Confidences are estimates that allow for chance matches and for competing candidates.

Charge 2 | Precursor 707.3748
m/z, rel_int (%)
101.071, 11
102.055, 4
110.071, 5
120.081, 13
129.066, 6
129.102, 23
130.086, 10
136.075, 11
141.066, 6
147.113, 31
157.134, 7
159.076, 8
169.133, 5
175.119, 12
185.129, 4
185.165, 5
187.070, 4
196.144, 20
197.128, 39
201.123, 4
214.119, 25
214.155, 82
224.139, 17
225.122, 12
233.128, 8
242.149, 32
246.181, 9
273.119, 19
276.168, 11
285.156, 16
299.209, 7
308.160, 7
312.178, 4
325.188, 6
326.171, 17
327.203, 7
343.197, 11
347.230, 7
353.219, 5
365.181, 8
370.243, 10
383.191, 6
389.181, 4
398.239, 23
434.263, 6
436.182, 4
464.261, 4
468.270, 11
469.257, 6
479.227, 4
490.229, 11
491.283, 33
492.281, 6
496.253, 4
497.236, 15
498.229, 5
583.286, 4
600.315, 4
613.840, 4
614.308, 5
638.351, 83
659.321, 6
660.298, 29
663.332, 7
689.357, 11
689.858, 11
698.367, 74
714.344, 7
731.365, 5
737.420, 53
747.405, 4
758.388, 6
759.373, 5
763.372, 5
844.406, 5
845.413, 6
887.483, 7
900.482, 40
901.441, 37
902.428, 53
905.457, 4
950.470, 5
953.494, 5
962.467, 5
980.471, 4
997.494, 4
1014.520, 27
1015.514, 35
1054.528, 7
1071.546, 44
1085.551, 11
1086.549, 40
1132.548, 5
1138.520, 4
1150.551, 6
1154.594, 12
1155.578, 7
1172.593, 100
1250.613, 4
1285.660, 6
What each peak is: {"147.113": "y1", "246.181": "y2", "347.230": "y3", "434.263": "y4", "491.283": "y5", "638.351": "y6", "737.420": "y7", "900.482": "y8", "1014.520": "y9", "1071.546": "y10", "1172.593": "y11", "242.149": "b2", "343.197": "b3", "129.102": "y1-H2O", "130.086": "y1-NH3", "997.494": "y9-NH3", "1054.528": "y10-NH3", "1154.594": "y11-H2O", "1155.578": "y11-NH3", "224.139": "b2-H2O", "225.122": "b2-NH3", "325.188": "b3-H2O", "326.171": "b3-NH3", "383.191": "b4-NH3", "496.253": "b5-H2O", "497.236": "b5-NH3", "659.321": "b6-H2O", "660.298": "b6-NH3", "758.388": "b7-H2O", "759.373": "b7-NH3", "905.457": "b8-H2O", "962.467": "b9-H2O", "1150.551": "b11-H2O", "1250.613": "b12-NH3", "101.071": "a1", "214.155": "a2", "698.367": "precursor-H2O^2", "141.066": "internal-TG-H2O", "159.076": "internal-TG", "201.123": "internal-TV", "273.119": "internal-TGN", "436.182": "internal-TGNY", "120.081": "immonium F", "136.075": "immonium Y"}
Match: QLTGNYVFGSTVK
Confidence: 80%
Close rivals: QITGNYVFGSTVK [20%]
Neutral mass: 1412.735 Da

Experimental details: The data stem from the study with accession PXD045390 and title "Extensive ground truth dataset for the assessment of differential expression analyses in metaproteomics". Proteins were subjected to digestion with trypsin. Data were collected with HCD fragmentation on Orbitrap Exploris 480.